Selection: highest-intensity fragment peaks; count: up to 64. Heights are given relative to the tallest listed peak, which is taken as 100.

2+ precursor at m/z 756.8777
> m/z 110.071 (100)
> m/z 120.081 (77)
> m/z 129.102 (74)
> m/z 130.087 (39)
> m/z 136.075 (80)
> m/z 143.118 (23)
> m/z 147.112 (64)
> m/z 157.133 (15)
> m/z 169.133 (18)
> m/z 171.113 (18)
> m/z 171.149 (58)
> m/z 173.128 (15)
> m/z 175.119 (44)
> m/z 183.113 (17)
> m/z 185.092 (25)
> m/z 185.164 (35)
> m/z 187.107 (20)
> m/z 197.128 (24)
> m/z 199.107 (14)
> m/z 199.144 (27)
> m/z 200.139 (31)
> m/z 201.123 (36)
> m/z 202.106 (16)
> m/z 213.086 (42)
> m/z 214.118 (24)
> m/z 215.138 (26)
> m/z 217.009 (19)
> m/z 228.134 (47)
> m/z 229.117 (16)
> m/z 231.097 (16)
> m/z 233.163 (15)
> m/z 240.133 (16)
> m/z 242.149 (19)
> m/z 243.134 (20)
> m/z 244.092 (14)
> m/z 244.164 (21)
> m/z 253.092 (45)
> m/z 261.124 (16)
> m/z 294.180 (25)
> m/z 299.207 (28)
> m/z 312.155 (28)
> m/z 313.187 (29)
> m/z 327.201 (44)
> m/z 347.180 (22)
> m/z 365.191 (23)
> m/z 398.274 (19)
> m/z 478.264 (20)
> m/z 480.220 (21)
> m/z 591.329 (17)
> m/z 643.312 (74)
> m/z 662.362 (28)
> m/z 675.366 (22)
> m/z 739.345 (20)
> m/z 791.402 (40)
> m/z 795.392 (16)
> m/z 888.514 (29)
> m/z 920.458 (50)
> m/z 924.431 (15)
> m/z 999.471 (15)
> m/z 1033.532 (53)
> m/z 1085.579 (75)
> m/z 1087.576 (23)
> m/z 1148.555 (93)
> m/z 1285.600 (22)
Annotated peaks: 175.119: y1; 591.329: y5; 662.362: y6; 791.402: y7; 920.458: y8; 1033.532: y9; 1148.555: y10; 1285.600: y11; 643.312: y11++; 228.134: b2; 365.191: b3; 480.220: b4; 347.180: b3-H2O; 200.139: a2; 110.071: imm H
Proposed peptides:
1. NLHDLEEATAMIR - 99%
Mods: none; Elemental formula: C63H105N19O22S; Calculated mass: 1511.7402 Da; Source protein: T-complex protein 1 subunit theta isoform X1 (cct8, A0ACD6B7F7); Protein positions: 153-165; Residues the ladder does not order: N1-L2, T9-I12

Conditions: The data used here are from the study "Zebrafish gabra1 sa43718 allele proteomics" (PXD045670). Species of origin: Danio rerio. The sample: material: whole brain homogenate. Proteins were cut into peptides with trypsin. Mass spectrometer: Q Exactive.